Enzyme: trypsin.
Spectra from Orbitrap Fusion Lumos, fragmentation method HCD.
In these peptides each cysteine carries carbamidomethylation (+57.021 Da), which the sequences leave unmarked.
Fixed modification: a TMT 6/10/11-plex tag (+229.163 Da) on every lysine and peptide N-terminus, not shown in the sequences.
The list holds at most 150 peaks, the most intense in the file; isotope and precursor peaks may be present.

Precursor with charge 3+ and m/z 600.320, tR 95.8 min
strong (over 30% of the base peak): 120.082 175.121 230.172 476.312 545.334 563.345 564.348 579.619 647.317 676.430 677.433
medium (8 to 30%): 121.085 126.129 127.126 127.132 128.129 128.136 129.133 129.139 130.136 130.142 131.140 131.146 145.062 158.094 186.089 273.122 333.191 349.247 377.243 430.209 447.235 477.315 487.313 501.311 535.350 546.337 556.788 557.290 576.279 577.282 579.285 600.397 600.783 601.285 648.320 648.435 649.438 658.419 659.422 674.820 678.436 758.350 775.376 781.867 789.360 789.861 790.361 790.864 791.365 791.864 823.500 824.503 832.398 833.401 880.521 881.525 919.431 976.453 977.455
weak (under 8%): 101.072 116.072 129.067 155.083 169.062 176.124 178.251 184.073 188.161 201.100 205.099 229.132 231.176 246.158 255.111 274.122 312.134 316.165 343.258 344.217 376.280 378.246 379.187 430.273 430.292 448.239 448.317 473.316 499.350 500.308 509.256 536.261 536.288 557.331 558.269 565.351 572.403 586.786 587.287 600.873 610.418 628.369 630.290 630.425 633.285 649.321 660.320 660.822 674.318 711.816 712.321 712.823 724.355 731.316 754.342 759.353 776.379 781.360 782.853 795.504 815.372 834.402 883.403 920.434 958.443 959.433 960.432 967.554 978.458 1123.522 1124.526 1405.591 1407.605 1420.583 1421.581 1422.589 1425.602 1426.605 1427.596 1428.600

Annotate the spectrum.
[(563.345, "b3"), (120.082, "imm. F"), (676.430, "b4"), (647.317, "y6"), (175.121, "y1"), (230.172, "whole tag"), (564.348, "b3 isotope"), (677.433, "b4 isotope"), (545.334, "b3-18"), (476.312, "b2"), (576.279, "y5"), (447.235, "y4"), (976.453, "y10"), (129.139, "tag reporter"), (128.129, "tag reporter"), (127.132, "tag reporter"), (129.133, "tag reporter"), (377.243, "b1"), (658.419, "b4-18"), (126.129, "tag reporter"), (127.126, "tag reporter"), (128.136, "tag reporter"), (131.146, "tag reporter"), (648.320, "y6 isotope"), (977.455, "y10 isotope"), (130.136, "tag reporter"), (648.435, "a4"), (832.398, "y8"), (130.142, "tag reporter"), (131.140, "tag reporter"), (823.500, "b5"), (880.521, "b6"), (833.401, "y8 isotope"), (546.337, "b3-18 isotope"), (775.376, "y7"), (577.282, "y5 isotope"), (659.422, "b4-18 isotope"), (158.094, "y1-17"), (919.431, "y9"), (824.503, "b5 isotope"), (273.122, "internal SGQ"), (186.089, "internal GQ"), (477.315, "b2 isotope"), (649.438, "a4 isotope"), (678.436, "b4 2nd isotope"), (121.085, "imm. F isotope"), (881.525, "b6 isotope"), (430.209, "y4-17"), (145.062, "internal GS"), (333.191, "y3"), (535.350, "a3"), (758.350, "y7-17"), (349.247, "a1"), (205.099, "internal FG"), (978.458, "y10 2nd isotope"), (776.379, "y7 isotope"), (959.433, "y10-17"), (448.239, "y4 isotope"), (920.434, "y9 isotope"), (565.351, "b3 2nd isotope"), (448.317, "a2"), (1123.522, "y11"), (246.158, "y2"), (958.443, "y10-18"), (378.246, "b1 isotope"), (1124.526, "y11 isotope"), (815.372, "y8-17"), (379.187, "y7-18^2+"), (101.072, "imm. Q"), (649.321, "y6 2nd isotope"), (558.269, "y5-18"), (229.132, "y2-17"), (231.176, "whole tag isotope"), (255.111, "internal SGQ-18"), (960.432, "y10-17 isotope"), (795.504, "a5"), (759.353, "y7-17 isotope"), (967.554, "b7"), (834.402, "y8 2nd isotope"), (176.124, "y1 isotope"), (316.165, "y3-17"), (630.290, "y6-17")]

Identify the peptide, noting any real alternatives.
FVSIFGSGQAENSAR
Confidence in the match: secure, 99%